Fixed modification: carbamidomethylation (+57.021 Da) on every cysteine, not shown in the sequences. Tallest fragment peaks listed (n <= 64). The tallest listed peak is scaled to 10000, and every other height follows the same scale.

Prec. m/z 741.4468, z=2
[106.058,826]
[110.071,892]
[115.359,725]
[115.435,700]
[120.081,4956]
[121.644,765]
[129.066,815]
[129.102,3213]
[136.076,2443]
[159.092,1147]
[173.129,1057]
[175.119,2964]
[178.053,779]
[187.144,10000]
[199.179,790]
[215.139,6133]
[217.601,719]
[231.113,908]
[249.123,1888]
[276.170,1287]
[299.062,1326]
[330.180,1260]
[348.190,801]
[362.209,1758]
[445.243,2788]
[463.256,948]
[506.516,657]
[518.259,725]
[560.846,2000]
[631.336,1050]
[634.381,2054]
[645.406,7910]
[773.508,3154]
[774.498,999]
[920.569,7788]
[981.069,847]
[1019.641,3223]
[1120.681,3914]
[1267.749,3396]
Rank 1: TLFTVFKPLLFR
Probability correct: 99%
Modified residues: none; Chemical formula: C75H116N16O15; Error: -1.1 ppm; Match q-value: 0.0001; Protein's organism: Aspergillus brasiliensis
Explained peaks:
  175.119 y(1)
  645.406 y(5)
  773.508 y(6)
  920.569 y(7)
  1019.641 y(8)
  1120.681 y(9)
  560.846 y(9)^2+
  1267.749 y(10)
  634.381 y(10)^2+
  215.139 b(2)
  362.209 b(3)
  463.256 b(4)
  445.243 b(4)-H2O
  187.144 a(2)
  231.113 FT-H2O internal
  249.123 FT internal
  276.170 FK internal
  330.180 FTV-H2O internal
  348.190 FTV internal
  120.081 F immonium

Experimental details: The biological material was derived from Aspergillus brasiliensis CBS 101740. Conditions of this sample: strain: CBS 101740; material: conidia; treatment: untreated control; dose: 0 J/cm2. The protease here was trypsin. Note that the instrument was Q Exactive HF.